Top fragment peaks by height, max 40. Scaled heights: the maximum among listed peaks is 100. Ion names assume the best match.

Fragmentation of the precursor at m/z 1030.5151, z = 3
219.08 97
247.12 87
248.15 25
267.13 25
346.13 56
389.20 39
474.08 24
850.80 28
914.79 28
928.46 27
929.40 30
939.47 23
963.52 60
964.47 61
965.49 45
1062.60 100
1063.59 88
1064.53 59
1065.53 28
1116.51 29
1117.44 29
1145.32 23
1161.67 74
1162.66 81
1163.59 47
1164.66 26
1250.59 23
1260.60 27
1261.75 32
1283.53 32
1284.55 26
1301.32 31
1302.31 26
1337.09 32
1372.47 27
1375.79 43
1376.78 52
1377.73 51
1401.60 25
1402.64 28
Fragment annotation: 965.49: y9+, 1064.53: y10+ +V, 1163.59: y11+ +V, 1377.73: y13+ +DV, 1301.32: y25++, 1337.09: y26++ +A, 1372.47: y27++ +A, 247.12: b2+ +FV, 346.13: b3+ +V, 1283.53: b12+, 914.79: b18++, 219.08: a2+, 1065.53: y10+ isotope, 1164.66: y11+ isotope, 1284.55: b12+ isotope
Call: FVVAAGENMHQVADGSVDVVVCTLVLCSVK
Estimated confidence: highly likely
Competing matches: nothing close
Calculated monoisotopic mass: 3088.5395 Da | Bonds covered: 10 of 29 | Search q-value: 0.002 | Measured neutral mass: 3088.523 Da

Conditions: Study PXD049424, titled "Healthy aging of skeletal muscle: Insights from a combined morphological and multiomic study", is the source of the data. Sample species: Homo sapiens. Experimental condition: material: skeletal muscle biopsy; clinical group: healthy (no neuromuscular disorder); extract: whole tissue protein lysate, tryptic digest. The proteins were cleaved with trypsin. Run on Orbitrap Fusion Lumos, fragmented with HCD. Fragments were measured at unit resolution, so match them within 0.5 m/z.